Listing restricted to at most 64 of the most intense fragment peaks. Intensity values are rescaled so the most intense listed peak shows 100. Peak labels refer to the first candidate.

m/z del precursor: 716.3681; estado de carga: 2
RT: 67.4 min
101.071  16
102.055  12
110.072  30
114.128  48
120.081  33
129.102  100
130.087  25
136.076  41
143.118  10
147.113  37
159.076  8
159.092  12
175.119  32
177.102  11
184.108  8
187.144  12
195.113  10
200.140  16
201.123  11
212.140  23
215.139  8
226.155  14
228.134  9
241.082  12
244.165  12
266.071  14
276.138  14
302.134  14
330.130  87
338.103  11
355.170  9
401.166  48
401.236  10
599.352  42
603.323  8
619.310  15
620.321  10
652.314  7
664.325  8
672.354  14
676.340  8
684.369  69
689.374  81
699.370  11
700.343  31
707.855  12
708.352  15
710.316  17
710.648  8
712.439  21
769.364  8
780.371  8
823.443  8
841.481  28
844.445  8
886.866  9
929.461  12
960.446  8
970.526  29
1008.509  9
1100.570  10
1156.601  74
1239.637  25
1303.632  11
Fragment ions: {"y1 +R": 175.119, "y5": 599.352, "y6 +L": 712.439, "y7 +E": 841.481, "y8 +E": 970.526, "y9 +W": 1156.601, "y10 +M[Oxidation]": 1303.632, "y10^2": 652.314, "b2 +KM[Oxidation]": 276.138, "y10-CH4SO": 1239.637, "y10-CH4SO^2": 620.321, "b2-CH4SO": 212.140, "p-CH4SO^2": 684.369, "p-NH3^2": 707.855, "Imm-E": 102.055, "Imm-W": 159.092, "p-NH3^2 13C": 708.352}
Match: KM[Oxidation]WEELPEVVR (confidence 99%)
PTMs: oxidation on M2
Monoisotopic mass: 1430.7228 Da
Mass error: -0.8 ppm
Matched intensity: 32%
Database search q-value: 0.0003
From protein: D-beta-hydroxybutyrate dehydrogenase, mitochondrial (BDH1, Q02338)
Location: 259-269
Protein's organism: Homo sapiens
Precursor neutral mass: 1430.722 Da
Residues whose order the peaks leave open: P7-V10

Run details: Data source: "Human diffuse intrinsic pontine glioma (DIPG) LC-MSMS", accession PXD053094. Organism of origin: Homo sapiens. Digestion enzyme: trypsin. Spectra were acquired by HCD fragmentation; the instrument was Q Exactive HF.